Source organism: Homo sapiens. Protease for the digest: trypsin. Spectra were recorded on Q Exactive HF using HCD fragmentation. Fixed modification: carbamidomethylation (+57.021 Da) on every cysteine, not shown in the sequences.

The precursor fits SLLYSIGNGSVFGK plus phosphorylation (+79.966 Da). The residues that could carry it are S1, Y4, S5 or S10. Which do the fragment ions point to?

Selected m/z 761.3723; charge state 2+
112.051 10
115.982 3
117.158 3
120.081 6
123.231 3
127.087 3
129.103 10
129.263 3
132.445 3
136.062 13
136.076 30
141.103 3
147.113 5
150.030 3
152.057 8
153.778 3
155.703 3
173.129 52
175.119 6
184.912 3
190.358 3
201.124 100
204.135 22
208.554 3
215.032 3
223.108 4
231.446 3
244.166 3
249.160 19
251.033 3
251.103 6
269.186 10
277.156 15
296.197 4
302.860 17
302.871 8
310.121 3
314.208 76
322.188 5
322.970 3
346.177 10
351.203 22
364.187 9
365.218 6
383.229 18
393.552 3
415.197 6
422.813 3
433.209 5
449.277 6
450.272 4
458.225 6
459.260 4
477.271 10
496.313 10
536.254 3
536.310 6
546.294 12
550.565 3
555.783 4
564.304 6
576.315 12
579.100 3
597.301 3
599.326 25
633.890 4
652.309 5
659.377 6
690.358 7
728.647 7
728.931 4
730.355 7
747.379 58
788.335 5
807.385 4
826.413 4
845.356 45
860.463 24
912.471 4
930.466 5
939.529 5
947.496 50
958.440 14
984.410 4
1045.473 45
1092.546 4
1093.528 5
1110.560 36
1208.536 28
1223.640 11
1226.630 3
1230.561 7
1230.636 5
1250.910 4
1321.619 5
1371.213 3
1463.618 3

Take b5 at 564.304, y8 at 845.356 and y9 at 958.440: this evidence fits S10 and not S5. When tested against y8 at 845.356, y9 at 958.440 and y10 at 1045.473, the placement at S10 holds and the placement at Y4 does not. Modification at S10 explains b2 at 201.124, b3 at 314.208 and y10 at 1045.473; modification at S1 does not. The modification resides on S10; written in full, SLLYSIGNGS(ph)VFGK.

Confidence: 0.99
Assigned peaks:
120.08: imm F
129.10: y1-18
136.08: imm Y
147.11: y1
173.13: a2
201.12: b2
204.14: y2
223.11: int. YS-28
249.16: int. LY-28
251.10: int. YS
277.16: int. LY
296.20: b3-18
314.21: b3
346.18: int. LYS-18
351.20: y3
364.19: int. LYS
449.28: a4
450.27: y4
459.26: b4-18
477.27: b4
536.31: a5
546.29: b5-18
555.78: y11-98^2
564.30: b5
576.32: y6-98
652.31: y12-18^2
659.38: b6-18
690.36: y7-98
747.38: y8-98
788.34: y7
845.36: y8
860.46: y9-98
947.50: y10-98
958.44: y9
1045.47: y10
1110.56: y11-98
1208.54: y11
1223.64: y12-98
1321.62: y12